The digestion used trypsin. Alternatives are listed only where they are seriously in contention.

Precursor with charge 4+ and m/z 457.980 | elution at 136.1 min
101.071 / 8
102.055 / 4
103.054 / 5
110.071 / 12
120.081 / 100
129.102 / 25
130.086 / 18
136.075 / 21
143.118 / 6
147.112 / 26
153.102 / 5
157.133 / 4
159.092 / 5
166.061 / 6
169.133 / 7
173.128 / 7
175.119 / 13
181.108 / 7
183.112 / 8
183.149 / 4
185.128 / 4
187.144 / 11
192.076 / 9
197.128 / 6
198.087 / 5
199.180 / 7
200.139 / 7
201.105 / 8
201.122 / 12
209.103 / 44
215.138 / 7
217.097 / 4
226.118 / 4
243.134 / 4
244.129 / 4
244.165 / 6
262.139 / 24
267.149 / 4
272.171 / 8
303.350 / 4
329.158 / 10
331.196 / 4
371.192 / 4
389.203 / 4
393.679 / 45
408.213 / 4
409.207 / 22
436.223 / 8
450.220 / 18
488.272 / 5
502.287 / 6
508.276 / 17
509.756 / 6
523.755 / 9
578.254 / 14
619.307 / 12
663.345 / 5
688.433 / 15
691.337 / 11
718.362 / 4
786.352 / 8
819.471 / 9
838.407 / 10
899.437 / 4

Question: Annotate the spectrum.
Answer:
- y(1)+ +K, 147.112
- y(2)+ +D, 262.139
- y(3)+ +F, 409.207
- y(4)+ +V, 508.276
- b(2)+ +AH, 209.103
- b(6)++, 329.158
- b(7)+ +E, 786.352
- b(7)++, 393.679
- b(8)+ +I, 899.437
- b(8)++, 450.220
- b(9)++ +F, 523.755
- y(1)-H2O+, 129.102
- y(1)-NH3+, 130.086
- y(2)-H2O+, 244.129
- y(5)-NH3+, 619.307
- a(2)+, 181.108
- EI-CO internal, 215.138
- EI internal, 243.134
- PDVHE internal, 578.254
- PDVHEI internal, 691.337
- Q immonium, 101.071
- E immonium, 102.055
- H immonium, 110.071
- F immonium, 120.081

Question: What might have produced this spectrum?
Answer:
1. AHPDVHEIFFQVFDK	0.99

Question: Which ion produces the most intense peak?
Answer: m/z 120.081 is due to F immonium, that is, the immonium ion of phenylalanine.